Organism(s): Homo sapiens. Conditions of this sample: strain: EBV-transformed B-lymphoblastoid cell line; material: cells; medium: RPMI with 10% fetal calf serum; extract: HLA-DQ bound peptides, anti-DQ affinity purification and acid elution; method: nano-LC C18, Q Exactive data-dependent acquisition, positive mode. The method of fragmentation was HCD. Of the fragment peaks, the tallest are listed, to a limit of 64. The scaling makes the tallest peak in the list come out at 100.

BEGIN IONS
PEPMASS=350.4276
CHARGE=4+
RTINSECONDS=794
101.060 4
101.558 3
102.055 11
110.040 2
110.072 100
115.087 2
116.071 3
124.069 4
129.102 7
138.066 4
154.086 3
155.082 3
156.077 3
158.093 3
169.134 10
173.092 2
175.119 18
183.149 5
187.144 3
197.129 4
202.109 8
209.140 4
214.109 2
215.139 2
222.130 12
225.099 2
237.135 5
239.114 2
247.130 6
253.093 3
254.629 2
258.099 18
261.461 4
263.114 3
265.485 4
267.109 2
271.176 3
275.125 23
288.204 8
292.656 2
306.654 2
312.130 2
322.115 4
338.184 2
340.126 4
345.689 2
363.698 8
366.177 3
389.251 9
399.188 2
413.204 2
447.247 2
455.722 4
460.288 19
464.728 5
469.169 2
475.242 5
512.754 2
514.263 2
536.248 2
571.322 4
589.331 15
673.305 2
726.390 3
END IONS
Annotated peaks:
ion	m/z
y1	175.12
y2	288.20
y3	389.25
y4	460.29
y5	589.33
y6	726.39
y6^2	363.70
y8^2	464.73
y9^2	514.26
b2	275.13
b2^2	138.07
b6	673.31
y1-NH3	158.09
y2-NH3	271.18
y5-H2O	571.32
y8-H2O^2	455.72
a2	247.13
internal AT-H2O	155.08
internal PV-CO	169.13
internal AT	173.09
internal TL-CO	187.14
internal PV	197.13
internal TL	215.14
internal DH-CO	225.10
internal HE-CO	239.11
internal DH	253.09
internal HE	267.11
internal SDH-H2O	322.12
internal SDH	340.13
internal PVSD	399.19
internal SDHE	469.17
internal PVSDH	536.25
immonium E	102.06
immonium H	110.07
Best candidate: HHPVSDHEATLR, 99%
Mods: none; Share of listed intensity explained: 71%; Measured neutral mass: 1397.681 Da